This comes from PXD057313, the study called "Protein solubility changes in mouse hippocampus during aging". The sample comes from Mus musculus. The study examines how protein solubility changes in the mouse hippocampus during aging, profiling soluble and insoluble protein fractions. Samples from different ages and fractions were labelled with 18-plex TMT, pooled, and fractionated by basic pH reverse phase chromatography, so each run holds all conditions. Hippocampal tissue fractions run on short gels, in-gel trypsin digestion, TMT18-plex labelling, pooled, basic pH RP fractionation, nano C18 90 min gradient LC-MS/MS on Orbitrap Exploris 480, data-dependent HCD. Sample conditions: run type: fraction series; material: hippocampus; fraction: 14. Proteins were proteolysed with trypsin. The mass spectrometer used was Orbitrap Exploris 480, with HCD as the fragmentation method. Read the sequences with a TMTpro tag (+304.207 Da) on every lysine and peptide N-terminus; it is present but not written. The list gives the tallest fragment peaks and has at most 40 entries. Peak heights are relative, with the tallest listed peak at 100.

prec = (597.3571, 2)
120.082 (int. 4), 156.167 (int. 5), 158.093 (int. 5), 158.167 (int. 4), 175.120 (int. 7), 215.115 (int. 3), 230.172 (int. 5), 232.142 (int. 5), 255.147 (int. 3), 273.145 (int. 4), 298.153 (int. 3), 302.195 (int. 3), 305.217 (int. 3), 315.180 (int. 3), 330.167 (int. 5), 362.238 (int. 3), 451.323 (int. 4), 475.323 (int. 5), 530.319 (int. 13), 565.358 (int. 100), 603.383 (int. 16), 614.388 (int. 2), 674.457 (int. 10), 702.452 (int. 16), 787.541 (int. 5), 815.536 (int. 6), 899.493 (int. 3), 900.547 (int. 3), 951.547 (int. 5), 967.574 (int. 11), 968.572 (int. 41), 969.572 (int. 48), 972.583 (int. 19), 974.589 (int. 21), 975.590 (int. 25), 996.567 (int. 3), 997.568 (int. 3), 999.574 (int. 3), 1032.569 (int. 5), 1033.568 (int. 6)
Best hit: GLQVLM(+15.99)GR
Estimated confidence: 0.90
Formula: C45[13C]7H93N13[15N]2O14S; Calculated mass: 1192.6923 Da; Precursor error: +6.2 ppm; Share of listed intensity explained: 42%; Cleavages seen: 7 of 7; Observed mass: 1192.700 Da; Residues whose order the peaks leave open: none
Peaks accounted for:
565.358,p-CH4SO(2+)
603.383,b3
702.452,b4
674.457,a4
175.120,y1
815.536,b5
475.323,b2
158.093,y1-NH3
232.142,y2
787.541,a5
215.115,y2-NH3
362.238,b1
315.180,y3-CH4SO
305.217,intact tag